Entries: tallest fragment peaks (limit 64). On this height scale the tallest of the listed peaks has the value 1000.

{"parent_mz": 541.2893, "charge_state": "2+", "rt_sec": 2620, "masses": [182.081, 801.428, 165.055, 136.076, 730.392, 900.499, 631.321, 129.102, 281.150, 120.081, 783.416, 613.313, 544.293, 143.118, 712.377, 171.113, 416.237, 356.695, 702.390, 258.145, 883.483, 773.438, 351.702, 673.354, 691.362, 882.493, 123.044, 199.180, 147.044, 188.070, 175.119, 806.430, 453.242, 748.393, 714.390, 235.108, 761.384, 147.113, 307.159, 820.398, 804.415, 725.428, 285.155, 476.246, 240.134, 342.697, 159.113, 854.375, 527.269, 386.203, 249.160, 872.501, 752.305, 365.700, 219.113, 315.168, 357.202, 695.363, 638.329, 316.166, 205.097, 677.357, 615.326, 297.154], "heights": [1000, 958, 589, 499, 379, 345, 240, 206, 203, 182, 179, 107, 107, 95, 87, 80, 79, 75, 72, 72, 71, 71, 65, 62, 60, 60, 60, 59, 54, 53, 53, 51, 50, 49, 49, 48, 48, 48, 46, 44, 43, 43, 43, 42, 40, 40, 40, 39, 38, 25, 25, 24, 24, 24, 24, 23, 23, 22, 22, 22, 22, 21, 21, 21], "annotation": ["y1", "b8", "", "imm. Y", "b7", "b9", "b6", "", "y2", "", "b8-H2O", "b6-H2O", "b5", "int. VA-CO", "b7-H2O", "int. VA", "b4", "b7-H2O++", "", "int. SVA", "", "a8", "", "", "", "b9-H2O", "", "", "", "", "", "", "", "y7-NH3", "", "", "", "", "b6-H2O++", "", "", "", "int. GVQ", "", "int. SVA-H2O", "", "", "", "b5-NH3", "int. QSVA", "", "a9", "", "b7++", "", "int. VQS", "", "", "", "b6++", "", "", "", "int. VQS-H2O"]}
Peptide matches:
- KMGVQSVAVY (almost certain)
Modifications: none
Precursor error: +0.3 ppm
Explained intensity: 68%
Bonds covered: 6 of 9
From protein: Methylcrotonoyl-CoA carboxylase subunit alpha, mitochondrial (Mccc1, Q99MR8)
Organism: Mus musculus
Peptide ends: one end was not made by the enzyme

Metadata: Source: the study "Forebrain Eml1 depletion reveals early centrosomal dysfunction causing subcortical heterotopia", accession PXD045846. The biological source of the sample is Mus musculus. The sample: strain: Neuro2A; material: cells; genotype: BioID-EML1 wild type; treatment: biotin; dose: 0.05 mM; extract: streptavidin pull-down of biotinylated proteins. Protease for the digest: trypsin. Data were collected with HCD fragmentation on Q Exactive.